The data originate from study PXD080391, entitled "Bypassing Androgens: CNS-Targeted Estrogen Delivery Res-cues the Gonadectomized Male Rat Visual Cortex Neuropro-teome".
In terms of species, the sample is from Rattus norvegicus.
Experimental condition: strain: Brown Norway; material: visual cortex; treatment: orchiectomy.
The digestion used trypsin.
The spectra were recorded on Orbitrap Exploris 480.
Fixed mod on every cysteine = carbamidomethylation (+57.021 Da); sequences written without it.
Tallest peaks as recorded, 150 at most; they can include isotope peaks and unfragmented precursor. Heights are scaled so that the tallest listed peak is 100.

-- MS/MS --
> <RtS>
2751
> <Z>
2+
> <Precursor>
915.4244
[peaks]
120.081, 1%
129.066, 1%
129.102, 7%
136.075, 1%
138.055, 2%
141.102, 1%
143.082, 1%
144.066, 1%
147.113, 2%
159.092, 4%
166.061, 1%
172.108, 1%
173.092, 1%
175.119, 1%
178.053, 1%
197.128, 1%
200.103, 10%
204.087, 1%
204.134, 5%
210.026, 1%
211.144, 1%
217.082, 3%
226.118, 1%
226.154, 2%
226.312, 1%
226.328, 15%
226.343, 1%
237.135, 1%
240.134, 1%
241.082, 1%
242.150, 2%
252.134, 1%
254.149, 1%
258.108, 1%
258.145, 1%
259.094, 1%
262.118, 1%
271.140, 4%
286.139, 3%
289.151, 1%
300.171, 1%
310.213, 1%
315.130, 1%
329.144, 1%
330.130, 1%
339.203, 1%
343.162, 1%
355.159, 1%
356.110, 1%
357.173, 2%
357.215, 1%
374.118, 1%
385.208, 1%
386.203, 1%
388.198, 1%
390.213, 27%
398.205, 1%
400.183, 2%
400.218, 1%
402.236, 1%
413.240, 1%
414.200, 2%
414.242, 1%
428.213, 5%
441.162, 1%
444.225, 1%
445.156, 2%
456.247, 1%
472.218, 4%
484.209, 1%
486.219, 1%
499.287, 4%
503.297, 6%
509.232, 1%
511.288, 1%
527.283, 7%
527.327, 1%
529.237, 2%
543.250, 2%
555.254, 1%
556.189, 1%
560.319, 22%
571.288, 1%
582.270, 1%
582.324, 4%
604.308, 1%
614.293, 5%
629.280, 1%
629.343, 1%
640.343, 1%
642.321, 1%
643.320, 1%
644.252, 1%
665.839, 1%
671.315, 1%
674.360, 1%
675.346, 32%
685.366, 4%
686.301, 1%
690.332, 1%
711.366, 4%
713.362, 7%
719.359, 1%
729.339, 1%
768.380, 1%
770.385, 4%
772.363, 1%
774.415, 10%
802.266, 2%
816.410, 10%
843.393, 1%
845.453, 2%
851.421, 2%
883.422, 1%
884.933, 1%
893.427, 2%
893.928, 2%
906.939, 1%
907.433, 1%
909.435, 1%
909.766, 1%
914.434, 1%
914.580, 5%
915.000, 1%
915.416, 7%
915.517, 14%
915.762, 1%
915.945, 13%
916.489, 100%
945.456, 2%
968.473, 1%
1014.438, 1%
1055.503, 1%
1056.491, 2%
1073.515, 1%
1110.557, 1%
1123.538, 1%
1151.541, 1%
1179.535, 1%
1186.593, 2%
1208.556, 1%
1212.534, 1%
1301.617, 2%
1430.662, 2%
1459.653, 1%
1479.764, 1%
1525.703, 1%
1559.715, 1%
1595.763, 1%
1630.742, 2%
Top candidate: AQAEEDLQEPKGDLAES
Match probability: 99%
Chemical formula: C75H120N20O33; Monoisotopic mass: 1828.8327 Da; Observed mass: 1828.834 Da; Residues the ladder does not order: A1-Q2, K11-A15, E16-S17
Fragment annotation: 172.108 (a(2)); 200.103 (b(2)); 217.082 (y(2)-H2O); 271.140 (b(3)); 400.183 (b(4)); 644.252 (b(6)); 719.359 (y(7)); 816.410 (y(8)); 945.456 (y(9)); 1014.438 (b(9)); 1055.503 (y(10)-H2O); 1056.491 (y(10)-NH3); 1073.515 (y(10)); 1186.593 (y(11)); 1301.617 (y(12)); 1430.662 (y(13)); 1559.715 (y(14)); 1595.763 (b(15)); 1630.742 (y(15))